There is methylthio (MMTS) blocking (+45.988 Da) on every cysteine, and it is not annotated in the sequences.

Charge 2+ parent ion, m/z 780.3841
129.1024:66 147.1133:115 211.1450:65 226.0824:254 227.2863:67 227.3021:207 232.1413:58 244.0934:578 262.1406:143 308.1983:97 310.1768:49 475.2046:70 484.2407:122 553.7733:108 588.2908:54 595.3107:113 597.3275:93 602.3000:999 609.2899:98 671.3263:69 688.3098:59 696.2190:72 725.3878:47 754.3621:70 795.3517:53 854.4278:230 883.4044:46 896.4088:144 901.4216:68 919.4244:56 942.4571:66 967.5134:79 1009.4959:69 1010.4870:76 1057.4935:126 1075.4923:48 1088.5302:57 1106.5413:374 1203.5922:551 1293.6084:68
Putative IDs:
1. ENLPPLTADFAEDK 99%
PTMs: none
Theoretical neutral mass: 1558.7515 Da
Intensity explained: 67%
Cleavages seen: 9 of 13
Source protein: Albumin (ALB, P02769)
Position in protein: 323-336
Measured neutral mass: 1558.754 Da
Stretches of unproven order: E1-N2, A8-D9, F10-E12
What each peak is:
147.1133: y1
262.1406: y2
609.2899: y5
795.3517: y7
896.4088: y8
1009.4959: y9
1106.5413: y10
553.7733: y10(2+)
1203.5922: y11
602.3000: y11(2+)
244.0934: b2
129.1024: y1-18
1088.5302: y10-18
226.0824: b2-18
211.1450: int LP
308.1983: int LPP
595.3107: int PPLTAD

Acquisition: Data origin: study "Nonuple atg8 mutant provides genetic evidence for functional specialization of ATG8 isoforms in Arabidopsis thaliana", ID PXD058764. The biological material was derived from Arabidopsis thaliana. Sample details: strain: Col-0; material: seedlings, 7-day-old; extract: streptavidin pull-down of biotinylated proteins, on-bead trypsin digest. Protein cleavage by trypsin. The peptide ions were fragmented by HCD; the mass spectrometer was Orbitrap Exploris 480.